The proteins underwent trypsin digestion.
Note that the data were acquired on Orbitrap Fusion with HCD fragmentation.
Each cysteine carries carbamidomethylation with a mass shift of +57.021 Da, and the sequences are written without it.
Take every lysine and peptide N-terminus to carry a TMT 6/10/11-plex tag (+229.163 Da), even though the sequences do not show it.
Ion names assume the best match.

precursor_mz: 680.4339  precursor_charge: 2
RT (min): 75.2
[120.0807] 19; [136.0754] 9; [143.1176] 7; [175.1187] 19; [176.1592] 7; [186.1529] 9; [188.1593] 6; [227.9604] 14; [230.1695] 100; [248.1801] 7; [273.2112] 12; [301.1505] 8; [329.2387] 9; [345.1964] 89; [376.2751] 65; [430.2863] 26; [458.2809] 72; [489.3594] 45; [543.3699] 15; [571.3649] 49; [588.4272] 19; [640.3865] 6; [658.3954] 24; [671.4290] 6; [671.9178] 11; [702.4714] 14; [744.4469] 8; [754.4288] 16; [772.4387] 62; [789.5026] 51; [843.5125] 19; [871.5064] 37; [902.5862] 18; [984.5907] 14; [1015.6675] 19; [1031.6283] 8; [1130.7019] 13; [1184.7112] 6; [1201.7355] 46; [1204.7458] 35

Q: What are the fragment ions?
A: y1 = 376.2751, y2 = 489.3594, y3 = 588.4272, y4 = 702.4714, y5 = 789.5026, y6 = 902.5862, y7 = 1015.6675, b1 = 345.1964, b2 = 458.2809, b3 = 571.3649, b4 = 658.3954, b5 = 772.4387, b6 = 871.5064, b7 = 984.5907, b4-H2O = 640.3865, b5-H2O = 754.4288, a2 = 430.2863, a3 = 543.3699, a5 = 744.4469, a6 = 843.5125, p-H2O++ = 671.4290, p-NH3++ = 671.9178, internal SNV = 301.1505, whole tag = 230.1695

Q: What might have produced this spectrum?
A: DLISNVLK - 99%